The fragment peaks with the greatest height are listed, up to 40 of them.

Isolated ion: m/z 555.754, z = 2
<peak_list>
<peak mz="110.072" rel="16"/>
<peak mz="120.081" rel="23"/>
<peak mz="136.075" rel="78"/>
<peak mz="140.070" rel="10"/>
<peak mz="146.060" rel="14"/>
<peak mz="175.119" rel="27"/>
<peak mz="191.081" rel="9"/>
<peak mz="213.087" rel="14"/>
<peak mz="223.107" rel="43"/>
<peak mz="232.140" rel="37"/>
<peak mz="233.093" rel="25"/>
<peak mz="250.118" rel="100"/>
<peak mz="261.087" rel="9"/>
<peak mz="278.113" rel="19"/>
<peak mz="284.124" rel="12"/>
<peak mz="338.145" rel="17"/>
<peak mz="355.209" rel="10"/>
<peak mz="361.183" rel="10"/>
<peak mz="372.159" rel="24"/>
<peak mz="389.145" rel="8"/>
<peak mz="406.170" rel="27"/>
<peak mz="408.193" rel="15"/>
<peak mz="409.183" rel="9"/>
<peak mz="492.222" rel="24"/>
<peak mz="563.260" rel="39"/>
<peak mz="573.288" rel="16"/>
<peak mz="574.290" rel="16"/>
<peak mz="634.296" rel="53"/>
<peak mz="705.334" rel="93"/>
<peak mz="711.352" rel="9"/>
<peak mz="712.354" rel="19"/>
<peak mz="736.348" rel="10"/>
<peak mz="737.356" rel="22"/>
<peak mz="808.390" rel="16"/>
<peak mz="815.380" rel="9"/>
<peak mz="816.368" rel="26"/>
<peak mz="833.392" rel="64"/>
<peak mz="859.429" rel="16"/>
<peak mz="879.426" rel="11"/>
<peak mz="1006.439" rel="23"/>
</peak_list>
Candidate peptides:
- NYQAAAMEGR, very high
Cleavages seen: 8 of 9
Interpreted peaks: 175.119 = y1, 232.140 = y2, 361.183 = y3, 492.222 = y4, 563.260 = y5, 634.296 = y6, 705.334 = y7, 833.392 = y8, 278.113 = b2, 406.170 = b3, 815.380 = y8-H2O, 816.368 = y8-NH3, 408.193 = y8-H2O++, 261.087 = b2-NH3, 389.145 = b3-NH3, 250.118 = a2, 136.075 = Y immonium

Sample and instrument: Enzyme used for proteolysis: trypsin. How were the spectra acquired? On Q Exactive, using HCD.